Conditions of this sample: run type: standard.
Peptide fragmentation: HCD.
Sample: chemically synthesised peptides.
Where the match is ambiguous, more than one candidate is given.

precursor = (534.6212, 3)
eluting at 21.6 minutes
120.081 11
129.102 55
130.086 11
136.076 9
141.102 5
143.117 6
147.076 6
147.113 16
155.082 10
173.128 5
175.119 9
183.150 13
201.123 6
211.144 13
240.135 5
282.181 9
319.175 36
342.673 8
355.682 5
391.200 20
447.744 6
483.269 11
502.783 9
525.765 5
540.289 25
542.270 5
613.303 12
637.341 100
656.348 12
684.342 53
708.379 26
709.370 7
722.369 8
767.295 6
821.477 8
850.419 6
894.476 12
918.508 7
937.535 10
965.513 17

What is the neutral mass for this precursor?
In daltons, 1600.842, from (m/z − 1.00728) × 3.

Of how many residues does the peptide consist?
A total of 16 residues.

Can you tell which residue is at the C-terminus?
That is arginine (R).

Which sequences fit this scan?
{"QRQEAAPLAPGGPGPR": "confident"}

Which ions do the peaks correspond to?
175.119 = y1, 483.269 = y5, 540.289 = y6, 637.341 = y7, 319.175 = y7^2+, 708.379 = y8, 821.477 = y9, 918.508 = y10, 542.270 = b4, 613.303 = b5, 684.342 = b6, 342.673 = b6^2+, 391.200 = b7^2+, 894.476 = b8, 447.744 = b8^2+, 965.513 = b9, 656.348 = a6, 155.082 = internal-PG, 183.150 = internal-PL-CO, 211.144 = internal-PL, 240.135 = internal-AAP, 282.181 = internal-APL

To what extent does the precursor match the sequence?
The calculated m/z equals 534.6217; accordingly, the error equals -1.0 ppm.

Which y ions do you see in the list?
y1, y5, y6, y7, y8, y9 and y10.

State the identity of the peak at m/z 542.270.
mz=542.270; ion=b4; description=the first 4 residues (QRQE), charge 1+

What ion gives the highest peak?
m/z 637.341, ion y7, the last 7 residues (PGGPGPR), charge 1+.